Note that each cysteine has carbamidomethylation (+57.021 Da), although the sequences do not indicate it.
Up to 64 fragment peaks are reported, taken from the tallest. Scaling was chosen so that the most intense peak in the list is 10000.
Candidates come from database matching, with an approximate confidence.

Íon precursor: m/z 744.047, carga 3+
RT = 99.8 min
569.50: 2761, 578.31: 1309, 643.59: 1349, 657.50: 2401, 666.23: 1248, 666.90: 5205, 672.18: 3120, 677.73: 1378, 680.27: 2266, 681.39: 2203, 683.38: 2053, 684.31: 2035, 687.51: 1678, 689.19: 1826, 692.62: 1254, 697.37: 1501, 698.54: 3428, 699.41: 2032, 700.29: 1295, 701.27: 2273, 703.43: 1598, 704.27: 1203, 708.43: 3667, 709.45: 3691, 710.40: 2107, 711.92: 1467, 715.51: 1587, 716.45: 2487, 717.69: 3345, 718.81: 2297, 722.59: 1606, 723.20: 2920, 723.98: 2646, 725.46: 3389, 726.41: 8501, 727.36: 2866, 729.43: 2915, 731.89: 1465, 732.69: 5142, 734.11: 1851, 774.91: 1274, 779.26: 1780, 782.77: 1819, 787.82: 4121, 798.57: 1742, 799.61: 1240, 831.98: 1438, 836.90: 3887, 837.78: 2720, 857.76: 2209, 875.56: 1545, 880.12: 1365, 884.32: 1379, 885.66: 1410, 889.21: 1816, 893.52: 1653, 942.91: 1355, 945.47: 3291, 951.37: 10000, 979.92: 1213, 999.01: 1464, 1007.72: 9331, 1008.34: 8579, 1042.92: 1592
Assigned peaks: {"b11^2": 643.59, "b6": 657.50, "y10^2": 666.90, "y16^3": 672.18, "y5": 697.37, "y12^2": 787.82, "y6": 798.57, "y13^2": 836.90, "y7": 945.47, "y15^2": 951.37, "y16^2": 1007.72, "b17^2": 1042.92}
Top candidate: SEIDLVQIKQMFTQMYQK
ID confidence: 99%
Modifications: none
Formula: C99H160N24O30S2
Theoretical neutral mass: 2229.1174 Da
Explained intensity: 28%
Backbone bonds with an ion: 9 of 17
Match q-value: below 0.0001
Precursor neutral mass: 2229.119 Da

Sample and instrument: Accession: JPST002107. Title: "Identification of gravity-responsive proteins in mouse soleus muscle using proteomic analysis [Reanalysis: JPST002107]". The specimen is from Mus musculus. Sample conditions: strain: C57BL/6J; material: soleus muscle; treatment: hypergravity. Protease for the digest: trypsin. Measured on LTQ Orbitrap Elite. MS2 resolution: low (0.5 m/z tolerance).